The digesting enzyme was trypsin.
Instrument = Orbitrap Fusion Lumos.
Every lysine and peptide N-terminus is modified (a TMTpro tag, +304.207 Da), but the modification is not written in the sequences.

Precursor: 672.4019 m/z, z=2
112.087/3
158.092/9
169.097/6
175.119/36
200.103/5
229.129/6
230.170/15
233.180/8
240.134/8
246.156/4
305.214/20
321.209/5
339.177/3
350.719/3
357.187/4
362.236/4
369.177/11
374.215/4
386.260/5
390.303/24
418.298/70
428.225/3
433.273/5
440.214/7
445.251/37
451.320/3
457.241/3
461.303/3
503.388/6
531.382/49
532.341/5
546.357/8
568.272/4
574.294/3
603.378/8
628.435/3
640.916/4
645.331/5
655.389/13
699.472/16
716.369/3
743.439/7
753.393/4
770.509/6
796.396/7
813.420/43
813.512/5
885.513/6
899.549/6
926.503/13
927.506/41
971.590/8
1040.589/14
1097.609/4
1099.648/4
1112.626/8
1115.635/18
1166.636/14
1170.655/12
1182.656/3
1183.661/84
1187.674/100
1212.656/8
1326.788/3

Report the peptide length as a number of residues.
It has 10 residues.

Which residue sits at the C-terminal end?
Arginine (R)

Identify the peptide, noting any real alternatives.
  LLPAAEAQAR: 99%

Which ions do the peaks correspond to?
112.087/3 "imm(R-NH3)"
158.092/9 "y1-NH3"
169.097/6 "PA internal"
175.119/36 "y1"
200.103/5 "AQ internal"
229.129/6 "y2-NH3"
230.170/15 "unknown"
233.180/8 "unknown"
240.134/8 "PAA internal"
246.156/4 "y2"
305.214/20 "intact tag"
321.209/5 "unknown"
339.177/3 "unknown"
350.719/3 "unknown"
357.187/4 "y3-NH3"
362.236/4 "unknown"
369.177/11 "PAAE internal"
374.215/4 "y3"
386.260/5 "unknown"
390.303/24 "a1"
418.298/70 "b1"
428.225/3 "y4-NH3"
433.273/5 "unknown"
440.214/7 "PAAEA internal"
445.251/37 "y4"
451.320/3 "unknown"
457.241/3 "unknown"
461.303/3 "unknown"
503.388/6 "a2"
531.382/49 "b2"
532.341/5 "unknown"
546.357/8 "unknown"
568.272/4 "PAAEAQ internal"
574.294/3 "y5"
603.378/8 "unknown"
628.435/3 "b3"
640.916/4 "unknown"
645.331/5 "y6"
655.389/13 "unknown"
699.472/16 "b4"
716.369/3 "y7"
743.439/7 "unknown"
753.393/4 "unknown"
770.509/6 "b5"
796.396/7 "y8-NH3"
813.420/43 "y8"
813.512/5 "unknown"
885.513/6 "unknown"
899.549/6 "b6"
926.503/13 "y9"
927.506/41 "unknown"
971.590/8 "unknown"
1040.589/14 "unknown"
1097.609/4 "unknown"
1099.648/4 "unknown"
1112.626/8 "unknown"
1115.635/18 "unknown"
1166.636/14 "unknown"
1170.655/12 "unknown"
1182.656/3 "unknown"
1183.661/84 "unknown"
1187.674/100 "unknown"
1212.656/8 "unknown"
1326.788/3 "unknown"